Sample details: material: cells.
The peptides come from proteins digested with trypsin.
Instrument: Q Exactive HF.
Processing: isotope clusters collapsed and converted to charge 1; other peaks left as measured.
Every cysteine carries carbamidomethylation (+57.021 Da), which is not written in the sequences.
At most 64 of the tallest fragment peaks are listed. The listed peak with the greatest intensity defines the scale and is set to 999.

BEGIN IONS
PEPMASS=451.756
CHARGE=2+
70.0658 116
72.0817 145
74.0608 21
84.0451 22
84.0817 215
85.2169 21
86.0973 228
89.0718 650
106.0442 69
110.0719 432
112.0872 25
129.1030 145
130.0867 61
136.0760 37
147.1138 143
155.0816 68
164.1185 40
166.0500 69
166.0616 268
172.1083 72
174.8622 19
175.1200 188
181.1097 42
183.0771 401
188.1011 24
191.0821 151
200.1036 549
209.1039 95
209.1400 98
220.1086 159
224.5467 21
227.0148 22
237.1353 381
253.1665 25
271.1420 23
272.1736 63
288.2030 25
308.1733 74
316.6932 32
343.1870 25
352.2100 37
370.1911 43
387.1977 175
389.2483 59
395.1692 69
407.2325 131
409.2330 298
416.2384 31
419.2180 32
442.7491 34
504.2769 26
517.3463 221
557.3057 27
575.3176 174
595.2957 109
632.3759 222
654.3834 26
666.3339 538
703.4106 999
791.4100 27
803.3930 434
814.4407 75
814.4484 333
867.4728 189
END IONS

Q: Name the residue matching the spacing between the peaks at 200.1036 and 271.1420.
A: Gap: 71.0384 | Match: alanine (A) | Residue mass: 71.0371

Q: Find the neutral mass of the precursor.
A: 901.497 Da, from (m/z − 1.00728) × 2.

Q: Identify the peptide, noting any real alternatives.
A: {"AQADTLRK": "99%"}

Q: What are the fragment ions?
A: 147.11 (y1) | 517.35 (y4) | 632.38 (y5) | 316.69 (y5²⁺) | 703.41 (y6) | 352.21 (y6²⁺) | 416.24 (y7²⁺) | 200.10 (b2) | 271.14 (b3) | 129.10 (y1-H2O) | 130.09 (y1-NH3) | 308.17 (y5-NH3²⁺) | 814.44 (y7-NH3) | 407.23 (y7-H2O²⁺) | 183.08 (b2-NH3) | 370.19 (b7-NH3²⁺) | 172.11 (a2) | 442.75 (precursor-H2O²⁺) | 74.06 (immonium T) | 84.05 (immonium Q-NH3) | 84.08 (immonium K-NH3) | 86.10 (immonium L/I) | 112.09 (immonium R-NH3)